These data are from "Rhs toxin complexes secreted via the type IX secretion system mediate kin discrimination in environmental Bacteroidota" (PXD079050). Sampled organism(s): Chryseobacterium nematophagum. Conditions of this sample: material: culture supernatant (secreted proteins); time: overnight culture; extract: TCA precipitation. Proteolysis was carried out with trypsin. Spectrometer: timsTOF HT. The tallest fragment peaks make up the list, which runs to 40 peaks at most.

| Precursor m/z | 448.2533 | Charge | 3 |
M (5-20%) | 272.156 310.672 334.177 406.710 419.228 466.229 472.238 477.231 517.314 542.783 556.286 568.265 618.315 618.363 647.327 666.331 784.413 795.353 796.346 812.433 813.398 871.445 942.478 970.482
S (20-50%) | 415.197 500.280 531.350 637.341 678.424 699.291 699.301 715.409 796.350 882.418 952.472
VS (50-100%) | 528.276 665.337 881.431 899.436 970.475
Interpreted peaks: {"531.350": "y5", "678.424": "y6 +F", "415.197": "b3 +ERE", "528.276": "b4 +I", "665.337": "b5 +H", "406.710": "b6^2 +F", "899.436": "b7 +S", "970.475": "b8 +A", "647.327": "b5-18", "881.431": "b7-18", "882.418": "b7-17", "952.472": "b8-18", "477.231": "b8-17^2", "500.280": "a4", "637.341": "a5", "871.445": "a7", "942.478": "a8", "419.228": "internal-FSAI"}
Best candidate: EREIHFSAILK [99%]
Chemical formula: C61H99N17O17 | Share of listed intensity explained: 70% | Cleavages seen: 6 of 10 | Neutral mass: 1341.738 Da | Stretches of unproven order: E1-E3, I9-K11